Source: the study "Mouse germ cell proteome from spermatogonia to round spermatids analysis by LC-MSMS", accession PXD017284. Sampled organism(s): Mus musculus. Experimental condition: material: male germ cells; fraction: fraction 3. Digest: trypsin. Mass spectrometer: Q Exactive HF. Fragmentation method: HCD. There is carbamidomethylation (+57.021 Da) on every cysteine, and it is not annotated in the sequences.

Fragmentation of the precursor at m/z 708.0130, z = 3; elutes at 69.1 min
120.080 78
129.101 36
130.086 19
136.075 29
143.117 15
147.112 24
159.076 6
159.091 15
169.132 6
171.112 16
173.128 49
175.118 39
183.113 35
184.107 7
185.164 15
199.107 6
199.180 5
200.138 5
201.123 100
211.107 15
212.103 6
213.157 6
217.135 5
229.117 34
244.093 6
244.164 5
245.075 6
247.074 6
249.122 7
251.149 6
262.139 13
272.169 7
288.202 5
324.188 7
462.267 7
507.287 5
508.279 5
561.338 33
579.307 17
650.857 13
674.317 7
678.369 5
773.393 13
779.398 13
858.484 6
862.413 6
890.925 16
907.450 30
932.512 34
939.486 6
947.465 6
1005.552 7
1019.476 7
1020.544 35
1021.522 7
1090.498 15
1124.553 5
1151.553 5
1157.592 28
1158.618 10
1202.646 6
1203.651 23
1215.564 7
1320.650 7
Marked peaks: 120.08 [immonium F], 136.08 [immonium Y], 143.12 [internal LG-CO], 171.11 [internal LG], 175.12 [y1], 185.16 [internal VL-CO], 201.12 [a2], 211.11 [b2-H2O], 213.16 [internal VL], 229.12 [b2], 244.09 [internal NE], 251.15 [internal HL], 288.20 [y2], 324.19 [b3-H2O], 579.31 [y9²⁺], 674.32 [b7], 678.37 [y5], 779.40 [y6], 862.41 [y14²⁺], 890.93 [y15²⁺], 907.45 [y7], 947.47 [y16²⁺], 1020.54 [y8], 1157.59 [y9], 1215.56 [b11], 1320.65 [y10]
Putative IDs:
#1 EVLGSGMQYHLQTNEFLR (0.99)
PTMs: none; Error: -6.7 ppm; Matched intensity: 54%